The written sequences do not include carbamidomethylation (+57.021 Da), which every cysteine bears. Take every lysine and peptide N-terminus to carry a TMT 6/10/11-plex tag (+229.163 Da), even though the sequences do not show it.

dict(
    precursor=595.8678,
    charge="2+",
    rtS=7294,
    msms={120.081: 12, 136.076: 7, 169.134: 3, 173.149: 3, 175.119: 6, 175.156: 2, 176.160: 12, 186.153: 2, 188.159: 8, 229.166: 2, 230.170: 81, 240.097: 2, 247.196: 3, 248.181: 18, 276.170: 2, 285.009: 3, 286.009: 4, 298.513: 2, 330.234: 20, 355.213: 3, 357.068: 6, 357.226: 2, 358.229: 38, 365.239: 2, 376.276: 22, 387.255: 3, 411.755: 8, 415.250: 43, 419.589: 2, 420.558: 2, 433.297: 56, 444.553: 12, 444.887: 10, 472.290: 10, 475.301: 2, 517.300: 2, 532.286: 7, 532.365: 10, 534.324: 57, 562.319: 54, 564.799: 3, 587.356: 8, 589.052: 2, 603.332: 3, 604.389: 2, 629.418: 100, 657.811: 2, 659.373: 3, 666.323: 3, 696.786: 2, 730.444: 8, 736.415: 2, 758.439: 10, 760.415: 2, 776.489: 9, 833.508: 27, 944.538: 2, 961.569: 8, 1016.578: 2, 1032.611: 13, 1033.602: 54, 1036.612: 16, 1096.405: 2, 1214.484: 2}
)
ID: QGFPVGK - 99%
Modifications: only the fixed ones
Molecular formula: C50[13C]8H93N11[15N]2O13
Theoretical neutral mass: 1189.7225 Da
Error: -1.2 ppm
Matched intensity: 67%
Bond coverage: 6 of 6
Assignments:
- 120.08: imm F
- 230.17: whole tag
- 330.23: a1
- 358.23: b1
- 376.28: y1
- 387.26: a2
- 415.25: b2
- 433.30: y2
- 532.37: y3
- 534.32: a3
- 562.32: b3
- 587.36: parent-NH3++
- 629.42: y4
- 659.37: b4
- 730.44: a5
- 758.44: b5
- 776.49: y5
- 833.51: y6

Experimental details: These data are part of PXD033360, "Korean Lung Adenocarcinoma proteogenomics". Biological source: Homo sapiens. enzyme=trypsin. How were the spectra acquired? On Q Exactive, using HCD.